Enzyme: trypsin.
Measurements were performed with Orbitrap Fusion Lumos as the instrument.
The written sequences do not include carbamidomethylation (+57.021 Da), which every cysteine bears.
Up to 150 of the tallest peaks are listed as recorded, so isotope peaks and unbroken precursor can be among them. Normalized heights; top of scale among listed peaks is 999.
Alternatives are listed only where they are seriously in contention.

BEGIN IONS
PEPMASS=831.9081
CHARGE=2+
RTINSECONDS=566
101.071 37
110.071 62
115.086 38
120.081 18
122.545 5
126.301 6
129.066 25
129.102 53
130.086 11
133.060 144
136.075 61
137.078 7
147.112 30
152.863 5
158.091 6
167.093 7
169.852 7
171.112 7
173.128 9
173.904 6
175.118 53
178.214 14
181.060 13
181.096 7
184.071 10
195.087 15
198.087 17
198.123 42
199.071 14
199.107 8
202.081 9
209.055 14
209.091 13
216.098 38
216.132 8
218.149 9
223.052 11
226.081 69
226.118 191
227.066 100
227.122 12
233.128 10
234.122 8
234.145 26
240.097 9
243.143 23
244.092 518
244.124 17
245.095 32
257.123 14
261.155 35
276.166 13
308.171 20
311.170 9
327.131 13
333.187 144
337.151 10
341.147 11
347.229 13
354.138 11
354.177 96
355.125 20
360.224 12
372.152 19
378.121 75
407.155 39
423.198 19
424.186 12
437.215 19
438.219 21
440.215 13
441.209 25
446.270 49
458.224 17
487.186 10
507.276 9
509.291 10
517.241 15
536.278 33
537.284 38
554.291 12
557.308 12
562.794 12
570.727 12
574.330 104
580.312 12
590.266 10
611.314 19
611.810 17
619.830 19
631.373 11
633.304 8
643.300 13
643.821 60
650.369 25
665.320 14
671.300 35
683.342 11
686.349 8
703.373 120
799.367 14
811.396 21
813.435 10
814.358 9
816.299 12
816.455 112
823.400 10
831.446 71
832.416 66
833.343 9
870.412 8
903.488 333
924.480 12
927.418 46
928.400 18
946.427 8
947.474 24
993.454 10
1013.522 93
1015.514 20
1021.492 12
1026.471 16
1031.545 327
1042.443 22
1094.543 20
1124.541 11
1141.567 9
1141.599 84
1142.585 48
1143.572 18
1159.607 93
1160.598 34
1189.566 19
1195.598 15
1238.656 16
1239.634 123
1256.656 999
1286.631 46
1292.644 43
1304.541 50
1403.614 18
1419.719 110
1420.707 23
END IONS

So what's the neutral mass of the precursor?
It comes to 1661.802 Da, via (m/z − 1.00728) × 2.

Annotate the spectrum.
- y1 +R, 175.118
- y2 +T, 276.166
- y3 +G, 333.187
- y4 +I, 446.270
- y5 +Q, 574.330
- y6 +E, 703.373
- y7 +L, 816.455
- y8 +S, 903.488
- y9 +Q, 1031.545
- y10 +Q, 1159.607
- y11 +P, 1256.656
- y12 +Y, 1419.719
- b2 +DQ, 244.092
- b3 +Y, 407.155
- y1-NH3, 158.091
- y5-NH3, 557.308
- y6-NH3, 686.349
- y9-H2O++, 507.276
- y10-H2O, 1141.599
- y10-NH3, 1142.585
- y11-H2O, 1238.656
- y11-NH3, 1239.634
- y11-H2O++, 619.830
- b2-H2O, 226.081
- b2-NH3, 227.066
- b4-NH3, 487.186
- a2, 216.098
- precursor-NH3++, 823.400
- int(IG), 171.112
- int(PQ-CO), 198.123
- int(PQ), 226.118
- int(QQ), 257.123
- int(PQQ), 354.177
- int(PQQS), 441.209
- int(QSLE), 458.224
- int(QYPQ), 517.241
- int(PQQSL), 554.291
- imm. Q, 101.071
- imm. Y, 136.075
- imm. Y iso1, 137.078
- int(PQ) iso1, 227.122
- b2 iso1, 245.095

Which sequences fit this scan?
DQYPQQSLEQIGTR
Confidence: 99%